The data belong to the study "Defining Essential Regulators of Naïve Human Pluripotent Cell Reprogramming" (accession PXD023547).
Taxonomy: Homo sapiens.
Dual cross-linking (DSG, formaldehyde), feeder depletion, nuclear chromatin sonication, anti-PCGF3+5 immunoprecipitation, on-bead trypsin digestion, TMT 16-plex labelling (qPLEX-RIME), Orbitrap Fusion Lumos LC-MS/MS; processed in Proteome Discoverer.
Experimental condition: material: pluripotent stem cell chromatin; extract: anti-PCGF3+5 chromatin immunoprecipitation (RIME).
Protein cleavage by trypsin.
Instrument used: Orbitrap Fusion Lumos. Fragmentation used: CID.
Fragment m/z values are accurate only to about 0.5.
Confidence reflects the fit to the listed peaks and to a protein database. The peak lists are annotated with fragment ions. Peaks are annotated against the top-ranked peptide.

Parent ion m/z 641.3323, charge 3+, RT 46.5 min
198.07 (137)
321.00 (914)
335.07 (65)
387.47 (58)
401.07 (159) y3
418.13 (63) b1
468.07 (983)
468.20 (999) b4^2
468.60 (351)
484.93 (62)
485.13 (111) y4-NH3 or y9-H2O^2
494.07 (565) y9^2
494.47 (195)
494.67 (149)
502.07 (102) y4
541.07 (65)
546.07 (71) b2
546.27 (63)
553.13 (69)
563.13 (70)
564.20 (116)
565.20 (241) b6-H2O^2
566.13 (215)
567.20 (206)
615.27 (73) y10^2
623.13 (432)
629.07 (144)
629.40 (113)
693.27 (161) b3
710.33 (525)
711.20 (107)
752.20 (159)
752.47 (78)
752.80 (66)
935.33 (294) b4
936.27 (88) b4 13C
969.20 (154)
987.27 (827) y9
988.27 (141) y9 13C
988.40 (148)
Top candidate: (tmtpro)-IQFK(glut)PDDGTTPER
Reliability: 0.90
Mods: a TMTpro tag on the N-terminus and glutarylation on K4 | Molecular formula: C78[13C]7H133N19[15N]2O29 | Monoisotopic mass: 1920.9754 Da | Bonds covered: 6 of 12 | Protein match: Far upstream element-binding protein 1 (FUBP1, Q96AE4) | Measured neutral mass: 1920.975 Da